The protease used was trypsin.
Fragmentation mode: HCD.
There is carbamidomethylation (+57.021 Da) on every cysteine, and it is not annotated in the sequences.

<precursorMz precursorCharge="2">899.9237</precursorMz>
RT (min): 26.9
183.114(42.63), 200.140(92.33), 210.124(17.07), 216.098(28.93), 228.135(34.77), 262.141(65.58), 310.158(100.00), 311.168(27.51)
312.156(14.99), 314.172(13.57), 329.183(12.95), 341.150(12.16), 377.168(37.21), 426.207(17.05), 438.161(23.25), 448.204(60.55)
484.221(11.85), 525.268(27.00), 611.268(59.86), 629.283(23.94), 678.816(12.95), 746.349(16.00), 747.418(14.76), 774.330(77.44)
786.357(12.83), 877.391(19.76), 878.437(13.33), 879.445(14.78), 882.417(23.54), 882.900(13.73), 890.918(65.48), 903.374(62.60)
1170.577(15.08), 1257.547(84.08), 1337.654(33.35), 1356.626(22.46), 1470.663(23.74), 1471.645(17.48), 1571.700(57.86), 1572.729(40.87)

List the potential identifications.
QVTNVK(bio)EYYADDK
Chance of being right: 90%
Other possibilities: none found

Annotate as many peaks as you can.
262.141 is y2 +DK; 377.168 is y3 +D; 448.204 is y4 +A; 611.268 is y5 +Y; 774.330 is y6 +Y; 903.374 is y7 +E; 1257.547 is y8 +K(bio); 629.283 is y8 2+; 1356.626 is y9 +V; 678.816 is y9 2+; 1470.663 is y10 +N; 1571.700 is y11 +T; 786.357 is y11 2+; 228.135 is b2 +QV; 329.183 is b3 +T; 210.124 is b2-H2O; 312.156 is b3-NH3; 525.268 is b5-NH3; 879.445 is b6-NH3; 200.140 is a2; 890.918 is precursor-H2O 2+; 216.098 is int TN; 484.221 is int K(bio)E

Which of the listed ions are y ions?
y2, y3, y4, y5, y6, y7, y8, y9, y10 and y11.